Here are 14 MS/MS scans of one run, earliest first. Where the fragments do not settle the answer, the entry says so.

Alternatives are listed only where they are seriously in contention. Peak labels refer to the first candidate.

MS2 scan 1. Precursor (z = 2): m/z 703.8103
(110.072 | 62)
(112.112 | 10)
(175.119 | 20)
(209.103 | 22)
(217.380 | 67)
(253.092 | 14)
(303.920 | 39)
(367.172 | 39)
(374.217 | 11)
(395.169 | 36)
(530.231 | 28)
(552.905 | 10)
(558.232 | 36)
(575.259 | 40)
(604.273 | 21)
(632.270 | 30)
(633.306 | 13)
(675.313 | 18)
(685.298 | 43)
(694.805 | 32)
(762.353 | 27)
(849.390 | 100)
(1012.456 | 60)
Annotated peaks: y1 +R = 175.12; y3 +AQ = 374.22; y6 +EQM = 762.35; y7 +S = 849.39; y8 +Y = 1012.46; y9++ +H = 575.26; b4 = 395.17; b5 +Y = 558.23; a4 = 367.17; precursor-H2O++ = 694.81; DH internal = 253.09; imm H = 110.07
Proposed peptide: AADHYSEQMAQR
Certainty: high
Modified residues: none
Precursor error: +1.1 ppm
Intensity explained: 61%

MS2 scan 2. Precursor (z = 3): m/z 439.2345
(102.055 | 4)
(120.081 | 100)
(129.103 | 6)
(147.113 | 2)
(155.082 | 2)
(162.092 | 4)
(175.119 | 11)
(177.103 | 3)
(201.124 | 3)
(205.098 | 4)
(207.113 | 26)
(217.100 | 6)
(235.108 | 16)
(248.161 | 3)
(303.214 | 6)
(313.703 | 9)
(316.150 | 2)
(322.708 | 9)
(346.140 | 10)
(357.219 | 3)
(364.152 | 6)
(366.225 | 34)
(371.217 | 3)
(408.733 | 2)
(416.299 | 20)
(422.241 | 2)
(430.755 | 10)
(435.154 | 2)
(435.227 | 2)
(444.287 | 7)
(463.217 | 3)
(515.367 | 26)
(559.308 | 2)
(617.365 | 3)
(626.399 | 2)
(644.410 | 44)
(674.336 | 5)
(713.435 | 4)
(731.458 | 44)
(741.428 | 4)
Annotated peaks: y1 +K = 147.11; y6 = 617.37; y8++ +AQ = 408.73; y1-H2O = 129.10; a1 = 102.06
Proposed peptide: EADLAAQAEAAKK
Certainty: fairly high
Modified residues: none
Precursor error: +2.8 ppm
Intensity explained: 4%
Source protein: Large ribosomal subunit protein uL11m (Mrpl11, Q9CQF0)
Location: 180-192
Probable co-eluting peptide: FSEVLKR (2+), giving y1 = 175.12; b2 = 235.11; y2 = 303.21; b3 = 364.15; y3 = 416.30; b4 = 463.22; y4 = 515.37; y5 = 644.41

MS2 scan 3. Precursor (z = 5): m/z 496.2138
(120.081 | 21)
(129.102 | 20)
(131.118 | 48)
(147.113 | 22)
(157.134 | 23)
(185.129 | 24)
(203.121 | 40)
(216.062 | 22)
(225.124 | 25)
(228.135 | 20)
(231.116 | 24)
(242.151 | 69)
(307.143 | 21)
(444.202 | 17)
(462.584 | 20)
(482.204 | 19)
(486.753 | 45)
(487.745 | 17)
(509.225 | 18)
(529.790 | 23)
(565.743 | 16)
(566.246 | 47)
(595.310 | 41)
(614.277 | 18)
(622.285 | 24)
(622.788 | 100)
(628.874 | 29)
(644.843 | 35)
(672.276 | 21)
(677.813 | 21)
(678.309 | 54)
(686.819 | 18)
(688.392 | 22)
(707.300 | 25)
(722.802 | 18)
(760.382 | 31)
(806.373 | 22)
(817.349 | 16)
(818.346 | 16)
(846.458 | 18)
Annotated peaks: y12++ = 672.28; y13++ +T = 722.80; y13+++ = 482.20; imm F = 120.08
Proposed peptide: ARGPTC[Carbamidomethyl]NEFTGQC[Carbamidomethyl]HC[Carbamidomethyl]HAGFGGR
Certainty: low

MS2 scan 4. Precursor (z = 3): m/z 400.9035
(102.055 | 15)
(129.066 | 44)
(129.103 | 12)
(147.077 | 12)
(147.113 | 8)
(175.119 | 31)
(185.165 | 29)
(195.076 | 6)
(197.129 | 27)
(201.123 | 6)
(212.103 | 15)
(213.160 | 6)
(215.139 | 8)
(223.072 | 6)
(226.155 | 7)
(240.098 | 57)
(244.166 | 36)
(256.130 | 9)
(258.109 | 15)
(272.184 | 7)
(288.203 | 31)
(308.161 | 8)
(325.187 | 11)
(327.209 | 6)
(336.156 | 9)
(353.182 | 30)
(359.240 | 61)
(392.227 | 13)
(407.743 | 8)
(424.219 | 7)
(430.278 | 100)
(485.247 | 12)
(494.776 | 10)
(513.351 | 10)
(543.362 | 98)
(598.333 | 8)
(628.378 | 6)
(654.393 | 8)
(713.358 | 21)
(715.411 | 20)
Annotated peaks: y1 +R = 175.12; y4 +LPK = 513.35; y5 +D = 628.38; y6 +S = 715.41; y7++ +V = 407.74; y9++ +SS = 494.78; b2 +LV = 213.16; a2 = 185.17
Proposed peptide: LVSSVSDLPKR
Certainty: fairly high
Modified residues: none
Precursor error: +1.1 ppm
Intensity explained: 14%
Source protein: Hydroxymethylglutaryl-CoA synthase, mitochondrial (Hmgcs2, P54869)
Location: 438-448

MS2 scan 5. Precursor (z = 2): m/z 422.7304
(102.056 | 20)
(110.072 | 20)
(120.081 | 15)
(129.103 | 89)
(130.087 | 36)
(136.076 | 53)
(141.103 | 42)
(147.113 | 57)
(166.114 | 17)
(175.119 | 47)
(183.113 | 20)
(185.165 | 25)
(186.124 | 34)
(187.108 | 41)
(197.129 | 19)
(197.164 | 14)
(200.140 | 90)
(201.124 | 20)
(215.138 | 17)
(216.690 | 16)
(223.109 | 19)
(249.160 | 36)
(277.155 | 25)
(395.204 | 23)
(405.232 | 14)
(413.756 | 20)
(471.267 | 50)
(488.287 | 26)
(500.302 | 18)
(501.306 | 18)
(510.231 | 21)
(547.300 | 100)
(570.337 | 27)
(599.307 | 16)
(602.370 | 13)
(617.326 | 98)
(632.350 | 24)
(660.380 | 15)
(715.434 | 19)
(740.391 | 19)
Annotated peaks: y1 +R = 175.12; y4 +ELA = 488.29; y5 +E = 617.33; b5 = 599.31; a2 = 200.14; imm E = 102.06
Proposed peptide: NIEELAR
Certainty: fairly high
Modified residues: none
Precursor error: +1.4 ppm
Intensity explained: 23%

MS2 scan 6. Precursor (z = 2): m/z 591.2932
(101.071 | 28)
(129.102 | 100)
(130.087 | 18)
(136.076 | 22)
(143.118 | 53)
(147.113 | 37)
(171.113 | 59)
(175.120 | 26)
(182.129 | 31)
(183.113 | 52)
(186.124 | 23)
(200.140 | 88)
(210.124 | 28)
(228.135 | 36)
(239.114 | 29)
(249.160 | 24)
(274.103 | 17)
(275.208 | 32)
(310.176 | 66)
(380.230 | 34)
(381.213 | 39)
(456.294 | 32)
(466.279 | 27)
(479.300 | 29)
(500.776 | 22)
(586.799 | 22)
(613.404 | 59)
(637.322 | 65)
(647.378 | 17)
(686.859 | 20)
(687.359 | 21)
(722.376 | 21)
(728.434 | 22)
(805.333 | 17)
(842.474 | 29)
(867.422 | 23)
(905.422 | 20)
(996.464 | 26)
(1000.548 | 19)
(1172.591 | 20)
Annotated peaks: y1 +R = 175.12; y7 = 867.42; y8 +E = 996.46; b2 +GK = 186.12
Proposed peptide: GKESLESEFR
Certainty: fairly high
Modified residues: none
Precursor error: -0.5 ppm
Intensity explained: 7%

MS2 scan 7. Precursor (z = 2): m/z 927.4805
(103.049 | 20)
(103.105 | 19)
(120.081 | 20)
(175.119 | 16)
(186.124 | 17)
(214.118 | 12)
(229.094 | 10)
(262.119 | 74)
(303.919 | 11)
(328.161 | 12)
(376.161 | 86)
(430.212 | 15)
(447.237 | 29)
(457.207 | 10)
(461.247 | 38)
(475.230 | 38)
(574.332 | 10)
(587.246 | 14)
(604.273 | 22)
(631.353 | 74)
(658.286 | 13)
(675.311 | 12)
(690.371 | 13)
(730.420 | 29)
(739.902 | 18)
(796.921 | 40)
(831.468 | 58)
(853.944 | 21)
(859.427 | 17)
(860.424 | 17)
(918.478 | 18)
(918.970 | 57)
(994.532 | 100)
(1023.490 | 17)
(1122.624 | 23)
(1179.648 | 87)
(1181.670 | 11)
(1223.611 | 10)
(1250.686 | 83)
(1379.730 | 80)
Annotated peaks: y1 +R = 175.12; y4 +GQT = 461.25; y5 +L = 574.33; y6 +G = 631.35; y7 +V = 730.42; y8 +T = 831.47; y9 +Y = 994.53; y10 +K = 1122.62; y11 +G = 1179.65; y12 +A = 1250.69; y13 +E = 1379.73; y13++ = 690.37; y14++ +V = 739.90; y15++ +N = 796.92; y16++ +N = 853.94; b2 +FN = 262.12; b3 +N = 376.16; b4 +V = 475.23; b5 +E = 604.27; b6 +A = 675.31; b8 +GK = 860.42; b9 +Y = 1023.49; b11 +TV = 1223.61; b5-NH3 = 587.25; b6-NH3 = 658.29; a4 = 447.24; precursor-H2O++ = 918.48; precursor-NH3++ = 918.97; GK internal = 186.12; NV internal = 214.12; NN internal = 229.09; NNV internal = 328.16; NNVE internal = 457.21; imm F = 120.08
Proposed peptide: FNNVEAGKYTVGLGQTR
Certainty: high
Modified residues: none
Precursor error: +1.8 ppm
Intensity explained: 93%
Source protein: Hydroxymethylglutaryl-CoA synthase, mitochondrial (Hmgcs2, P54869)
Location: 76-92

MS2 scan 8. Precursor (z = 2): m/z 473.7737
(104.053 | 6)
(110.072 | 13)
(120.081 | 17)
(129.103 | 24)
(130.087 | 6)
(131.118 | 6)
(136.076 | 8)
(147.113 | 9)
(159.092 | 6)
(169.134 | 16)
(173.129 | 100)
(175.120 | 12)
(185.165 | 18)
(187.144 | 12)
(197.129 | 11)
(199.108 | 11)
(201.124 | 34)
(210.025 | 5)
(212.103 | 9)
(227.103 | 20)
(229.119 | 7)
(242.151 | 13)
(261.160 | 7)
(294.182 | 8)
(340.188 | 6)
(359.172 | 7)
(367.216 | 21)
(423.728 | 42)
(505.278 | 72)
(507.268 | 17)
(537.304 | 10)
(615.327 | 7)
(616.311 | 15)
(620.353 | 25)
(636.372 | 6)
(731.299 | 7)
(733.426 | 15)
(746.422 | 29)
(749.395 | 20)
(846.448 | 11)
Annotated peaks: y1 +K = 147.11; y2 +F = 294.18; y4 +PN = 505.28; y6 +LQ = 746.42; b2 +SI = 201.12; y1-H2O = 129.10; y1-NH3 = 130.09; y5-NH3 = 616.31; a2 = 173.13; PN internal = 212.10; LQ internal = 242.15; PNF internal = 359.17; imm F = 120.08
Proposed peptide: SILQPNFK
Certainty: high
Modified residues: none
Precursor error: +4.7 ppm
Intensity explained: 50%

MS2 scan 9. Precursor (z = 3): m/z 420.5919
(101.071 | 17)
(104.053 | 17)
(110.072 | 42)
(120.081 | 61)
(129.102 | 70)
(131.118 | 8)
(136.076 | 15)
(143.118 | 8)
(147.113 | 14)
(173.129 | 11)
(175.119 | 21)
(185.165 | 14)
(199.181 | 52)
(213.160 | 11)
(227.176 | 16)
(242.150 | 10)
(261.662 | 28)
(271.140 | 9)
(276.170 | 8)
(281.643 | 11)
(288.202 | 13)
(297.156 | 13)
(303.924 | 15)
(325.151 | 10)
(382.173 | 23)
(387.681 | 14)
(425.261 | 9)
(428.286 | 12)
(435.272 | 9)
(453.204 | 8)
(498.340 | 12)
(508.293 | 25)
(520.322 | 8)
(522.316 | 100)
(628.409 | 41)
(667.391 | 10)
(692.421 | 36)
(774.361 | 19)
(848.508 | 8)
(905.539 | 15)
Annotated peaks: y1 +R = 175.12; y2 +I = 288.20; y3 +H = 425.26; y4 +P = 522.32; y4++ = 261.66; y6 +GI = 692.42; y8 +GV = 848.51; y9 +G = 905.54; b2 +IL = 227.18; a2 = 199.18; LQ internal = 242.15; GGVG internal = 271.14; imm Q = 101.07; imm H = 110.07
Proposed peptide: ILQGGVGIPHIR
Certainty: high
Modified residues: none
Precursor error: +2.3 ppm
Intensity explained: 44%
Source protein: Casein kinase I isoform alpha (Csnk1a1, Q8BK63)
Location: 66-77

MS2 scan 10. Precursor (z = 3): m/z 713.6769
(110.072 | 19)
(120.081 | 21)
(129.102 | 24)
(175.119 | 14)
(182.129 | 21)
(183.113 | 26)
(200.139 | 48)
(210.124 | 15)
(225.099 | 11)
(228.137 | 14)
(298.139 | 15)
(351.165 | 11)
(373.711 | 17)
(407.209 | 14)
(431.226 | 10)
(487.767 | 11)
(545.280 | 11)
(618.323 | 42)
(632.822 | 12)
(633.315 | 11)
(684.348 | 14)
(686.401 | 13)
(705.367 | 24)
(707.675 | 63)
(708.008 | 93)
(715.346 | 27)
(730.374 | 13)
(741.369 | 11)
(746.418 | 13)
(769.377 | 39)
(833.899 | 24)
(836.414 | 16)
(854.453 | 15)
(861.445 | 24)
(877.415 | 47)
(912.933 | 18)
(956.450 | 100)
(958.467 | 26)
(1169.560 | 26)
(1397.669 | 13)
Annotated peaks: y1 +R = 175.12; y3 +TM = 407.21; y11++ = 632.82; y13++ +LC[Carbamidomethyl] = 769.38; y14++ +E = 833.90; y15++ +S = 877.42; y16++ +A = 912.93; y17++ +S = 956.45; b2 +QV = 228.14; b2-H2O = 210.12; b3-NH3 = 298.14; a2 = 200.14; precursor-H2O+++ = 707.68; precursor-NH3+++ = 708.01
Proposed peptide: QVSASELC[Carbamidomethyl]TSGILDRDTMR
Certainty: fairly high
Modified residues: carbamidomethylation on C8
Precursor error: -0.3 ppm
Intensity explained: 52%
Source protein: Epiplakin (Eppk1, Q8R0W0)

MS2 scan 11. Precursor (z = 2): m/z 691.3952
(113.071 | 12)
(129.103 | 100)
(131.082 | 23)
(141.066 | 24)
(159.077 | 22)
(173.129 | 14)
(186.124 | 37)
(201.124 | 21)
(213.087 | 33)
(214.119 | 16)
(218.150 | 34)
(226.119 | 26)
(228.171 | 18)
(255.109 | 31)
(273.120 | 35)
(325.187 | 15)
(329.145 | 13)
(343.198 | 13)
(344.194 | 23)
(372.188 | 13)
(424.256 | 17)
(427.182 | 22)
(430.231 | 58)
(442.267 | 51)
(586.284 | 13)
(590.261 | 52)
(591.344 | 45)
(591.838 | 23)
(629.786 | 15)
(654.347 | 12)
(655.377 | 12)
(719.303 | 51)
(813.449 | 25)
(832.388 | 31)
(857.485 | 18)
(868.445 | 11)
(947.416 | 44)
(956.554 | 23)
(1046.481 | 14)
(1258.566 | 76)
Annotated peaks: y7 = 857.49; y8 +V = 956.55; y10++ +PQ = 591.34; b2 +TV = 201.12; a2 = 173.13
Proposed peptide: TVPQVVNVQELR
Certainty: fairly high
Modified residues: none
Precursor error: +2.4 ppm
Intensity explained: 11%
Source protein: Nuclear pore complex protein Nup214 (Nup214, Q80U93)
Location: 1124-1135
Probable co-eluting peptide: GTNVDVKVPDVDLEC[Carbamidomethyl]PDAK (3+), giving b2 = 159.08; y2 = 218.15; b3 = 273.12; b4 = 372.19; y4 = 430.23; b6 = 586.28; y5 = 590.26; y6 = 719.30; b8 = 813.45; y7 = 832.39; y8 = 947.42; y9 = 1046.48; y11 = 1258.57

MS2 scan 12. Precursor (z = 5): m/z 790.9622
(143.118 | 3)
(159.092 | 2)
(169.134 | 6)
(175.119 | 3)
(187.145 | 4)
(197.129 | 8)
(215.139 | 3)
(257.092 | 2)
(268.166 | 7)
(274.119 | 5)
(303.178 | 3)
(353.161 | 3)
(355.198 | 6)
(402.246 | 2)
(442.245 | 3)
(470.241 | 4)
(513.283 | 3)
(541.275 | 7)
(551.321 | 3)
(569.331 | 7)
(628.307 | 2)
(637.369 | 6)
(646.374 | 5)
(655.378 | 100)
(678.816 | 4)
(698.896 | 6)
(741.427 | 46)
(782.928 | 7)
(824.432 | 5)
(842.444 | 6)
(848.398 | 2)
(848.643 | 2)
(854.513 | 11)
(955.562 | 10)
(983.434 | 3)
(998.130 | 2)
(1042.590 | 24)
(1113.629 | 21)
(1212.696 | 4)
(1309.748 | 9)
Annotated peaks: imm W = 159.09
Proposed peptide: ESNTELAEDC[Carbamidomethyl]EIKHLGQSLDC[Carbamidomethyl]NANVYMRPWENK
Certainty: low

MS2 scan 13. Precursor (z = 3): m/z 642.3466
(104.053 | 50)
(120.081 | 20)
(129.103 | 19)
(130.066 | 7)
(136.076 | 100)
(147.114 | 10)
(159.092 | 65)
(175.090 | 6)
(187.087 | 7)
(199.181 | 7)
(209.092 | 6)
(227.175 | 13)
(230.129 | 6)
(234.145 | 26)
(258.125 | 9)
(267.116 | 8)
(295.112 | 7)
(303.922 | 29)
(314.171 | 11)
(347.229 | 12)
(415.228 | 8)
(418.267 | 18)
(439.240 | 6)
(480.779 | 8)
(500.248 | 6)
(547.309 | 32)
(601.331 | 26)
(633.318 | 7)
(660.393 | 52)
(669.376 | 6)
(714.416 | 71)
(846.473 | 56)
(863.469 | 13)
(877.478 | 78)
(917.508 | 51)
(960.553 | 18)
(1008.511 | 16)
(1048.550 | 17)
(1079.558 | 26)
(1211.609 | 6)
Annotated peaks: y1 +K = 147.11; y2 +S = 234.15; y3 +L = 347.23; y4 +A = 418.27; y5 +E = 547.31; y6 +L = 660.39; y7 +W = 846.47; y8 +A = 917.51; y9 +M = 1048.55; y10 +Y = 1211.61; b7 = 601.33; b8 +L = 714.42; b9 +Y = 877.48; b9++ = 439.24; b10 +M = 1008.51; b11 +A = 1079.56; b12++ +W = 633.32; y1-H2O = 129.10; y7-NH3++ = 415.23; AW-CO internal = 230.13; AW internal = 258.13; YM-CO internal = 267.12; YM internal = 295.11; LEA internal = 314.17; AWLE internal = 500.25; imm M = 104.05; imm Y = 136.08; imm W = 159.09
Proposed peptide: KGAVSSALYMAWLEALSK
Certainty: high
Modified residues: none
Precursor error: +2.7 ppm
Intensity explained: 85%
Source protein: Solute carrier family 12 member 2 (Slc12a2, P55012)
Location: 1168-1185

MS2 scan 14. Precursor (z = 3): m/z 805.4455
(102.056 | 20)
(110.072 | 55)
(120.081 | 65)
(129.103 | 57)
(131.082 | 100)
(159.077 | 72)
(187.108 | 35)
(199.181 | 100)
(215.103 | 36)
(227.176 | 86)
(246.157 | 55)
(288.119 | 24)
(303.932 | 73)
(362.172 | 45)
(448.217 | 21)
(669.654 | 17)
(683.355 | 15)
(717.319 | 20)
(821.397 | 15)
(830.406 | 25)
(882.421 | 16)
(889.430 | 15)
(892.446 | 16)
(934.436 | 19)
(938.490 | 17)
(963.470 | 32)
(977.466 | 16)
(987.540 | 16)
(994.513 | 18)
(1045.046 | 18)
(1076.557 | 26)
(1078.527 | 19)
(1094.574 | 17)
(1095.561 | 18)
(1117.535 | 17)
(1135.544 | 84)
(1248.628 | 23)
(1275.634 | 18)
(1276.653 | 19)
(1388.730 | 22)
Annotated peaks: y6 = 821.40; y7 +A = 892.45; y8 +A = 963.47; y9 +L = 1076.56; y11 +AQ = 1275.63; y12 +L = 1388.73; y19++ = 1045.05; y20++ +V = 1094.57; b2 +LI = 227.18; y1-H2O = 129.10; a2 = 199.18; imm E = 102.06; imm H = 110.07; imm F = 120.08
Proposed peptide: LIVSTQAEALLAQLAAFQHFDK
Certainty: fairly high
Modified residues: none
Precursor error: +5.8 ppm
Intensity explained: 40%
Source protein: Myosin XVB (Myo15b, I7HPW8)
Location: 2844-2865
Probable co-eluting peptide: DVFLGTFLYEYSR (2+), giving b2 = 215.10; b3 = 362.17; y5 = 717.32; y6 = 830.41; y8 = 1078.53; y9 = 1135.54; y10 = 1248.63

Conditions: Species sampled: Mus musculus. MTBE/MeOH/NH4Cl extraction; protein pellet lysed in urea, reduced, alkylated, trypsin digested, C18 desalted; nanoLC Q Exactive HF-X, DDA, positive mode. The sample: genotype: wild type; health: healthy. enzyme=trypsin. Spectra were acquired by HCD fragmentation; the instrument was Q Exactive HF-X.